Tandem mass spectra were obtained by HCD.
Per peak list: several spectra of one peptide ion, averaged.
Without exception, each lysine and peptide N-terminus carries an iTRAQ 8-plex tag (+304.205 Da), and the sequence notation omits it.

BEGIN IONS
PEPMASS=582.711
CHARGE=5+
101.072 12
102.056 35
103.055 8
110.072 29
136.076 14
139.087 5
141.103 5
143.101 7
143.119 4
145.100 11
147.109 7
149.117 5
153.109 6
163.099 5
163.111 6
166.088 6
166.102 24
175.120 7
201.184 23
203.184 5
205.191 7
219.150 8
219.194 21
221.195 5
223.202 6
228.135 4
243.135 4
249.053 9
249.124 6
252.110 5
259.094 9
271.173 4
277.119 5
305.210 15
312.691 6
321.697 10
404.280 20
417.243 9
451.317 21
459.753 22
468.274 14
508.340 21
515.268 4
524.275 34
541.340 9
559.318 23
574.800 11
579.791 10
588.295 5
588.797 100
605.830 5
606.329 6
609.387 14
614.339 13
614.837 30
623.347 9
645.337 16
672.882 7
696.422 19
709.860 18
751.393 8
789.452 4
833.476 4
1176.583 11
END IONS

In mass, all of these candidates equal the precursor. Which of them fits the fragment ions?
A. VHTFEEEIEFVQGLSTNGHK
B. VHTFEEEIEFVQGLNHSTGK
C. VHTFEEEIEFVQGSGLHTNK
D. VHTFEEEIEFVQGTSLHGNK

Option B. Matching b and y ions: 15 for A, 20 for B, 15 for C and 15 for D.

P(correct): 99%
Peak labels:
m/z 451.32: y1
m/z 508.34: y2
m/z 609.39: y3
m/z 696.42: y4
m/z 833.48: y5
m/z 417.24: y5++
m/z 559.32: y8++
m/z 623.35: y9++
m/z 672.88: y10++
m/z 404.28: b1
m/z 541.34: b2
m/z 271.17: b2++
m/z 321.70: b3++
m/z 789.45: b4
m/z 459.75: b5++
m/z 524.28: b6++
m/z 1176.58: b7
m/z 588.80: b7++
m/z 645.34: b8++
m/z 709.86: b9++
m/z 614.34: y9-H2O++
m/z 614.84: y9-NH3++
m/z 312.69: b3-H2O++
m/z 515.27: b6-H2O++
m/z 579.79: b7-H2O++
m/z 228.14: internal VQ
m/z 243.14: internal EI
m/z 249.12: internal TF
m/z 252.11: internal NH
m/z 259.09: internal EE
m/z 277.12: internal FE
m/z 101.07: imm Q
m/z 102.06: imm E
m/z 110.07: imm H
m/z 305.21: tag ion